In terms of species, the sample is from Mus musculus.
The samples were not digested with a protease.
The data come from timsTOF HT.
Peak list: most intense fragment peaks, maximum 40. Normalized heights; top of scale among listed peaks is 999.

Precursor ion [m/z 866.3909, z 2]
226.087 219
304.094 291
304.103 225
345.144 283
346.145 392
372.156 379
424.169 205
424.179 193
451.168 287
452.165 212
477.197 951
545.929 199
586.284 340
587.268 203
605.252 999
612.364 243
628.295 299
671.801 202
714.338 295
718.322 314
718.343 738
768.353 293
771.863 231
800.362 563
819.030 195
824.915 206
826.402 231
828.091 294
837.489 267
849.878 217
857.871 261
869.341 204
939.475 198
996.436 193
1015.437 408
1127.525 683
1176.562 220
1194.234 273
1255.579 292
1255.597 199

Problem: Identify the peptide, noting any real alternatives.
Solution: [+42.0106]-M[+15.9949]NFSGKYQLQSQEN
Est. probability: 99%

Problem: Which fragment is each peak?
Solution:
ion	m/z
b(2)	304.094
internal SQE	345.144
y(3)-H2O	372.156
b(3)	451.168
y(4)	477.197
y(5)	605.252
b(10)++	628.295
b(11)++	671.801
y(6)	718.343
y(13)++	771.863
b(13)++	800.362
precursor-NH3++	857.871
b(7)-NH3	869.341
b(8)-H2O	996.436
b(9)	1127.525
y(10)-H2O	1176.562
b(10)	1255.579

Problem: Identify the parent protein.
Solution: Fatty acid-binding protein, liver (Fabp1, P12710), residues 1 to 14.

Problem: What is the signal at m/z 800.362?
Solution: The peak at m/z 800.362 is the ion b(13)++, which here means the first 13 residues (MNFSGKYQLQSQE), charge 2+.

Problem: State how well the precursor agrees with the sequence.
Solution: Theoretical m/z = 866.3858, thus error = +5.9 ppm.

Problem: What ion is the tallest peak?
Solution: The peak at m/z 605.252 belongs to y(5), i.e. the last 5 residues (QSQEN), charge 1+.